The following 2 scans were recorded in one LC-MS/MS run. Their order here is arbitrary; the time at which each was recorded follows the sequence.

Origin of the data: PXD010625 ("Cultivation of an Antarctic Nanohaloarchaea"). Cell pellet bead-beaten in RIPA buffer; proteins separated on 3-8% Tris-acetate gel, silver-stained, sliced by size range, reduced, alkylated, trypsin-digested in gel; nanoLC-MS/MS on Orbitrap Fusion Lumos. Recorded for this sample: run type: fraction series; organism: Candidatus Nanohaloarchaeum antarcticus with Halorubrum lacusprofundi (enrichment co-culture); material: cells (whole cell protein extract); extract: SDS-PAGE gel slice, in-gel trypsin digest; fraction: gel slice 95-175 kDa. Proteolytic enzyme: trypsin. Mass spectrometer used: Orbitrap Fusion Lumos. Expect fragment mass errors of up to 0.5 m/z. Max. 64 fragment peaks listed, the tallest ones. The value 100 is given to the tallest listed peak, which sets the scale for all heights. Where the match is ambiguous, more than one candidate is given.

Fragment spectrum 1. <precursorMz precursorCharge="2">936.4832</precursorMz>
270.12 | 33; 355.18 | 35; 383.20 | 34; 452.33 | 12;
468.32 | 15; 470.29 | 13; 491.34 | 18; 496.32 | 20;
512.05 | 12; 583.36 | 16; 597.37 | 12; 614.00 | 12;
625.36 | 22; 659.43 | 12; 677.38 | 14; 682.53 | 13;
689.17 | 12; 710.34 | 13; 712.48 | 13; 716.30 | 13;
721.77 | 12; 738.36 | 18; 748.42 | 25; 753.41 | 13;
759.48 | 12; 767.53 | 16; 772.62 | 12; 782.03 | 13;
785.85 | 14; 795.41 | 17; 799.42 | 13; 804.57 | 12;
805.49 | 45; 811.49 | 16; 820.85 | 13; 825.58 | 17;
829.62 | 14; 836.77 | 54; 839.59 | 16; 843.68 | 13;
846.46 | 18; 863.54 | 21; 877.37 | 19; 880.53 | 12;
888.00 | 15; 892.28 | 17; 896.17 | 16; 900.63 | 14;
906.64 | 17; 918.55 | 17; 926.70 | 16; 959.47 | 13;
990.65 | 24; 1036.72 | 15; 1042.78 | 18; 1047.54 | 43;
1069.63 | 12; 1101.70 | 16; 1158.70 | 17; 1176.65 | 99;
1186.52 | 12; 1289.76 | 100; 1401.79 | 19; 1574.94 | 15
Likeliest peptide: LSPGDIIEIEGAE(cam)TTAAK
Confidence: 0.85
Other possibilities: other 0.15
Peak assignments:
270.12: a3
355.18: b4
452.33: b5-H2O
470.29: b5
491.34: y5
583.36: b6
659.43: y6-H2O
677.38: y6
748.42: y7
759.48: y14++
805.49: y8
825.58: b8
836.77: y16++
1047.54: y10
1176.65: y11
1289.76: y12
1574.94: y15
Elution time: 35.5 minutes

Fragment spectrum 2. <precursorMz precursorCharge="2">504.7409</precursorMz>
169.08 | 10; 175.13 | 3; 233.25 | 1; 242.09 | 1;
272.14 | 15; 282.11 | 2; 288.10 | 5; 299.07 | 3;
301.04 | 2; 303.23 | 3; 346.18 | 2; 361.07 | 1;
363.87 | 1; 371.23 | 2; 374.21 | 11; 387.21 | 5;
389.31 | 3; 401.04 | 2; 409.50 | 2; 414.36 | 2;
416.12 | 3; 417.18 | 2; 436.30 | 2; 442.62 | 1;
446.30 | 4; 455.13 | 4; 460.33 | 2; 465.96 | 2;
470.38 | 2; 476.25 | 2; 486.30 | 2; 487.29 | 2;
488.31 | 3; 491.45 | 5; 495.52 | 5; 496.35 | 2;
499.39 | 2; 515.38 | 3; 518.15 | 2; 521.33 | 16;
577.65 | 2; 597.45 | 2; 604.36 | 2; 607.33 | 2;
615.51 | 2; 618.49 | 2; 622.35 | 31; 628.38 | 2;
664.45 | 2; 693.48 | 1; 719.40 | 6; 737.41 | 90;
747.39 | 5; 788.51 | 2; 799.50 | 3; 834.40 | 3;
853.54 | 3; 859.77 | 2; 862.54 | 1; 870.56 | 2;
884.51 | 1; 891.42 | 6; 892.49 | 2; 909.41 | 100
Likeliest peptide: VD(cam)DTFAQR
Confidence: 0.90
Other possibilities: -
Peak assignments:
175.13: y1
272.14: b2
303.23: y2
374.21: y3
387.21: b3
455.13: y7++
488.31: b4
521.33: y4
622.35: y5
719.40: y6-H2O
737.41: y6
834.40: b7
891.42: y7-H2O
909.41: y7
Elution time: 23.6 minutes